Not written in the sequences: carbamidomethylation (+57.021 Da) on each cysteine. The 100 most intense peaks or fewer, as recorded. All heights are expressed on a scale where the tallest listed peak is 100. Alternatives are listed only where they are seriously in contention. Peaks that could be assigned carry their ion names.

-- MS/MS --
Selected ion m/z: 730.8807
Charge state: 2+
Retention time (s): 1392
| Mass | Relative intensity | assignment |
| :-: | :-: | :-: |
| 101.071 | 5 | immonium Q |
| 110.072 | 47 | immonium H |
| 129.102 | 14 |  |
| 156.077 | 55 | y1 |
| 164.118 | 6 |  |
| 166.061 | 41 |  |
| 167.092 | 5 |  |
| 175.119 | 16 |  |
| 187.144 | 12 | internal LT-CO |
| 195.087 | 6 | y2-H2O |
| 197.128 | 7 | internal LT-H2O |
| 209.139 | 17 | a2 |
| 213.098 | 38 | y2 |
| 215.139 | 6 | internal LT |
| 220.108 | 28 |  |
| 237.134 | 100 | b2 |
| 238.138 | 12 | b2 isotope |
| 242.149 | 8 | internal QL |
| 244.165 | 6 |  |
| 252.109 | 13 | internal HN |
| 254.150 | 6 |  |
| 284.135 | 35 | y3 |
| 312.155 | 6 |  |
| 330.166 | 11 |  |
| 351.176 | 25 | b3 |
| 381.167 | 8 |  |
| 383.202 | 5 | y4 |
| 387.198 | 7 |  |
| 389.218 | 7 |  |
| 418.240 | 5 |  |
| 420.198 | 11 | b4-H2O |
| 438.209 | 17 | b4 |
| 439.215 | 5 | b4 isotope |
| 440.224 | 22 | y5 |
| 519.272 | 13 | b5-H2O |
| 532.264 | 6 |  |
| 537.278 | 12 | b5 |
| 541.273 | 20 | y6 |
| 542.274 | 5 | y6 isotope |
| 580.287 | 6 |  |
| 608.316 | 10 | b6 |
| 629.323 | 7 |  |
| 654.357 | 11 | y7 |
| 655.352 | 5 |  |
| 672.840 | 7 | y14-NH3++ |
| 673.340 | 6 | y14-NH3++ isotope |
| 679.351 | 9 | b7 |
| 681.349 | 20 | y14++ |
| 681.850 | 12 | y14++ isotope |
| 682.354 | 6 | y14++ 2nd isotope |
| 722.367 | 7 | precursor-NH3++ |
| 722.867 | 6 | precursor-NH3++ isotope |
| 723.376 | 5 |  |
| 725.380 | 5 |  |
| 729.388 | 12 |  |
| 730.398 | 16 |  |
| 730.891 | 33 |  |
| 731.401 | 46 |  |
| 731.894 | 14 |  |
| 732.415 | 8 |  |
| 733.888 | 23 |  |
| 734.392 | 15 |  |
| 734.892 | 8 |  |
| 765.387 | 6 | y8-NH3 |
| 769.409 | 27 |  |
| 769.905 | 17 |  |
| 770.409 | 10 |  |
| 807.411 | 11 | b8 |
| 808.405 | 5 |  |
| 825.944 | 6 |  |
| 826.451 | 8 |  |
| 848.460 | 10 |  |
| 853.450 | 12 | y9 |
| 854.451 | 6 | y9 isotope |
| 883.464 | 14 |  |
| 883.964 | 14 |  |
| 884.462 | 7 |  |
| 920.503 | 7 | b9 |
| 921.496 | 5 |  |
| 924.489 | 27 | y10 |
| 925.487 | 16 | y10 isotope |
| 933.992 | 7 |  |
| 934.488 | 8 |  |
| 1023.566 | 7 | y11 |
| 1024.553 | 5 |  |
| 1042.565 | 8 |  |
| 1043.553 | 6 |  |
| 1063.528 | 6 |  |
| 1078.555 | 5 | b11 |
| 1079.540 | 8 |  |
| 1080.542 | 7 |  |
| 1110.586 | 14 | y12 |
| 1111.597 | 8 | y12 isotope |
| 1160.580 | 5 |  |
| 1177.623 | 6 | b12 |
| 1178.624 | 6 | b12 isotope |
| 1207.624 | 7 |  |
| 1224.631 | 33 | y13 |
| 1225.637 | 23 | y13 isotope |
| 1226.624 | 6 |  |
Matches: {"VHNSVAAQLTGVAGH": "99%"}
Molecular formula: C62H101N21O20
Calculated mass: 1459.7532 Da
Precursor error: -4.3 ppm
Bond coverage: 14 of 14
Species: Homo sapiens
Precursor neutral mass: 1459.747 Da

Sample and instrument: The sample comes from Homo sapiens. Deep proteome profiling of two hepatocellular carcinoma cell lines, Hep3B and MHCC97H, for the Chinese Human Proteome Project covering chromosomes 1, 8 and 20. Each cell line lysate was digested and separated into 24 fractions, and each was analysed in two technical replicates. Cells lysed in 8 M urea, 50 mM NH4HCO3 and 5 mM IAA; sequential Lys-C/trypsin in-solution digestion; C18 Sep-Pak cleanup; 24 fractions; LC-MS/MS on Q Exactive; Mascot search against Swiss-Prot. Sample details: run type: fraction series; strain: Hep3B; material: cells; health: hepatocellular carcinoma; method: Q Exactive, data-dependent LC-MS/MS; fraction: fraction 9. Fragmented using HCD.